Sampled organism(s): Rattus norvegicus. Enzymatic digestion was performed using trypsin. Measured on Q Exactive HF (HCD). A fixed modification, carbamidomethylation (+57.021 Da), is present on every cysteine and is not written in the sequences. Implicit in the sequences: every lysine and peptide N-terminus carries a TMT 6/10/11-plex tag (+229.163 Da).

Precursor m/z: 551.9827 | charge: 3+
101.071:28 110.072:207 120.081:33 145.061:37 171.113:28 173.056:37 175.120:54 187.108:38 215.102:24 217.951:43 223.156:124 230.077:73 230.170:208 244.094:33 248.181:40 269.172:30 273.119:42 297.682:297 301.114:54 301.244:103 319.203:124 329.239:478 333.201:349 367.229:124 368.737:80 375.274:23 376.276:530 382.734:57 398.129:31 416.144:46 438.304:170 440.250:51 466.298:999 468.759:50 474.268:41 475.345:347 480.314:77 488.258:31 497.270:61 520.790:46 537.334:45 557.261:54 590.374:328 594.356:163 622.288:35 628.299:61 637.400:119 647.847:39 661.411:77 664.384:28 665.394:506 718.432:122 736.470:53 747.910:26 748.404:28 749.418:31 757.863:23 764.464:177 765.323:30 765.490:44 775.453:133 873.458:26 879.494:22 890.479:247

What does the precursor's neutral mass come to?
(m/z − 1.00728) × 3 = 1652.926 Da.

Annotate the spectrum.
376.276 y1; 665.394 b5; 333.201 b5++; 475.345 y2; 590.374 y3; 297.682 b4++; 890.479 y7; 230.170 intact tag; 110.072 Imm-H; 764.464 b6; 594.356 b4; 775.453 y6; 367.229 b1; 718.432 y5; 637.400 a5; 661.411 y4; 480.314 b2; 230.077 int N[Deamidated]GG; 497.270 b9++; 382.734 b6++; 301.114 int N[Deamidated]GGA; 736.470 a6; 440.250 b7++; 468.759 b8++; 537.334 b3; 187.108 int VN[Deamidated]-CO; 173.056 int N[Deamidated]G; 145.061 int N[Deamidated]G-CO; 244.094 int GAD; 269.172 b3++; 171.113 int LG; 873.458 y7-NH3; 215.102 int VN[Deamidated]; 879.494 b7

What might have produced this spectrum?
HLGGAVN[Deamidated]GGADVK
Match confidence: 0.99

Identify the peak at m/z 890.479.
The peak at m/z 890.479 belongs to y7, i.e. the last 7 residues (NGGADVK), charge 1+.

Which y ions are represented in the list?
y1, y2, y3, y4, y5, y6 and y7.

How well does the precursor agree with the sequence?
Error +0.7 ppm vs. calculated m/z 551.9823.